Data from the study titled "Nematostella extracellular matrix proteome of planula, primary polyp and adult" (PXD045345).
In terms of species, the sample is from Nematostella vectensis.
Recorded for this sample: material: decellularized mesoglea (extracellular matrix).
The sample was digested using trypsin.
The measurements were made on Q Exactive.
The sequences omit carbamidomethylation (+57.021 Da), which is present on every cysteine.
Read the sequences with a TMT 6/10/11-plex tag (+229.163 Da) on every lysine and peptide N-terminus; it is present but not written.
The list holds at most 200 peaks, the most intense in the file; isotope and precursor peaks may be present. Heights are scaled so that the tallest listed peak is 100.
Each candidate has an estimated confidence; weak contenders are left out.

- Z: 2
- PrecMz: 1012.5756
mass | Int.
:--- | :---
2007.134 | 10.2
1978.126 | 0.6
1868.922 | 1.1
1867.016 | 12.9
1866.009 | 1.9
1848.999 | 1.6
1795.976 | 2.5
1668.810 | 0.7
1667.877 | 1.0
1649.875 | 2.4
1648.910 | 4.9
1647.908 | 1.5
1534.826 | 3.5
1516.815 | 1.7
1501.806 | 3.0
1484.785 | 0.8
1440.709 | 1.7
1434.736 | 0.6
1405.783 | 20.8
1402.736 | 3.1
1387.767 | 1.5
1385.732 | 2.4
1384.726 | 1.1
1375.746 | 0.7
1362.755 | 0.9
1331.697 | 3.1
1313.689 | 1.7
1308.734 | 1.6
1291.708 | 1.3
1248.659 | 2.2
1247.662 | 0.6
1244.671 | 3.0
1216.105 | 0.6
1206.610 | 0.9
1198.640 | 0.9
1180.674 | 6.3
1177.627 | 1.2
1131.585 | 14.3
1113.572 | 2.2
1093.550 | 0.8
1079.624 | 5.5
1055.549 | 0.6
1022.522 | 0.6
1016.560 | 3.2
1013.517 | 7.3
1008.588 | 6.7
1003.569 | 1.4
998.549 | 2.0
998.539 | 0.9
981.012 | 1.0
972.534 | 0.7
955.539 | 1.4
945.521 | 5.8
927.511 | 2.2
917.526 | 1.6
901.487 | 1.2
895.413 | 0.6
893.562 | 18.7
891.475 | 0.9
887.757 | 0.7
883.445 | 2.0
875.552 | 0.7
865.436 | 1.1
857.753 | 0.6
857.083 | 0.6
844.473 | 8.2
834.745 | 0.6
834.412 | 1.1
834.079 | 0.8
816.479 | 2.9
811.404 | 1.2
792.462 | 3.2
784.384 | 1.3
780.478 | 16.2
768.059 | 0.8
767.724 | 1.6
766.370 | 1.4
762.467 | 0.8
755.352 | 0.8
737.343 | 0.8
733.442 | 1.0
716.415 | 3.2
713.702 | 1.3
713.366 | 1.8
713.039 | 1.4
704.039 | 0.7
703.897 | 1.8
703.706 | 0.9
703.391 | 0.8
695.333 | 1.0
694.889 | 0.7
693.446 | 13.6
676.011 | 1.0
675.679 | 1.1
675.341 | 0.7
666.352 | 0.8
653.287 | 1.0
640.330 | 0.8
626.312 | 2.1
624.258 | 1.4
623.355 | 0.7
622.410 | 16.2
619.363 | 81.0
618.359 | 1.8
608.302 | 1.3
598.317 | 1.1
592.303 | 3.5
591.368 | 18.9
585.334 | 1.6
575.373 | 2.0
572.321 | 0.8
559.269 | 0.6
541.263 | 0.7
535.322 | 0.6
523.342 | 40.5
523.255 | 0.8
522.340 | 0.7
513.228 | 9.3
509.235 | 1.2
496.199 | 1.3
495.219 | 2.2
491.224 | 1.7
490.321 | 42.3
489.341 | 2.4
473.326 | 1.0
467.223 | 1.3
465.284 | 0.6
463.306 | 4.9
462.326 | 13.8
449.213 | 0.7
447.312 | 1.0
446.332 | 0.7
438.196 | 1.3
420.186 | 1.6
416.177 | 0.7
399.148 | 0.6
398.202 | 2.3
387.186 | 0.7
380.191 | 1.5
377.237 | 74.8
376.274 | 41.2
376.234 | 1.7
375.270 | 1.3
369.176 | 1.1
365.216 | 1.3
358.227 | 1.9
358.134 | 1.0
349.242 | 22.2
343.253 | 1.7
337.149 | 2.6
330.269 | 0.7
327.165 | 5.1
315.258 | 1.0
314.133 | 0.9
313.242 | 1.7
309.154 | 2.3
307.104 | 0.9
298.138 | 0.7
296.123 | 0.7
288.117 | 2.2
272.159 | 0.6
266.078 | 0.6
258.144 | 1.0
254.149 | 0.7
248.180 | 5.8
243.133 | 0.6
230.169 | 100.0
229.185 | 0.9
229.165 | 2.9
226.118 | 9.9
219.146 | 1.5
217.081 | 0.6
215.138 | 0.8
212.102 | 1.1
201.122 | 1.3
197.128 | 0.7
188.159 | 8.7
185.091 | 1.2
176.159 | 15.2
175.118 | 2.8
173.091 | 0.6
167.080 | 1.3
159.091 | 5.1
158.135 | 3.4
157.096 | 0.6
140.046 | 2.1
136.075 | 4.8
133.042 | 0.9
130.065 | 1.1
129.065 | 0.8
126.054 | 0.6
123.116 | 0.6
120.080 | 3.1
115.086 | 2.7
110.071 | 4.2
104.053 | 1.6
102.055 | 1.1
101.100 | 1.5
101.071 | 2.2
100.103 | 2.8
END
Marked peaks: Imm-Q at 101.071 | Imm-E at 102.055 | Imm-F at 120.080 | internal TA at 173.091 | internal LS at 201.122 | internal IE-CO at 215.138 | internal PQ at 226.118 | tag ion at 230.169 | internal IE at 243.133 | internal LSA-H2O at 254.149 | internal SAV at 258.144 | internal LSA at 272.159 | internal TAD at 288.117 | internal PQT-H2O at 309.154 | internal PQT at 327.165 | a1 at 349.242 | y1 at 376.274 | b1 at 377.237 | internal ADLS at 387.186 | internal PQTA at 398.202 | internal QTAD at 416.177 | a2 at 462.326 | b2 at 490.321 | internal PQTAD at 513.228 | y2 at 523.342 | a3 at 591.368 | b3 at 619.363 | y3 at 622.410 | internal PQTADL at 626.312 | y4 at 693.446 | y11-NH3 2+ at 694.889 | y11 2+ at 703.391 | b4 at 716.415 | y5-H2O at 762.467 | y5 at 780.478 | a5 at 816.479 | b5 at 844.473 | y6-H2O at 875.552 | y6 at 893.562 | a6 at 917.526 | b6-H2O at 927.511 | b6 at 945.521 | b7-H2O at 998.549 | prec-H2O 2+ at 1003.569 | y7 at 1008.588 | b7 at 1016.560 | y8 at 1079.624 | b8-H2O at 1113.572 | b8 at 1131.585 | y9 at 1180.674 | b9 at 1244.671 | y10-NH3 at 1291.708 | y10 at 1308.734 | b10-H2O at 1313.689 | b10 at 1331.697 | b11-H2O at 1384.726 | y11-H2O at 1387.767 | b11 at 1402.736 | y11 at 1405.783 | b12-NH3 at 1484.785 | b12 at 1501.806 | y12-H2O at 1516.815 | y12 at 1534.826 | y13 at 1647.908
Top hit: FIEPQTADLSAVFK (99%)
Formula: C89[13C]8H152N18[15N]2O26
Calculated mass: 2023.1396 Da
Precursor error: -1.4 ppm
Matched intensity: 73%
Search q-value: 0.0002
Protein match: Dynein heavy chain (NEMVEDRAFT_v1g229146, A7S0Y2)
Protein's organism: Nematostella vectensis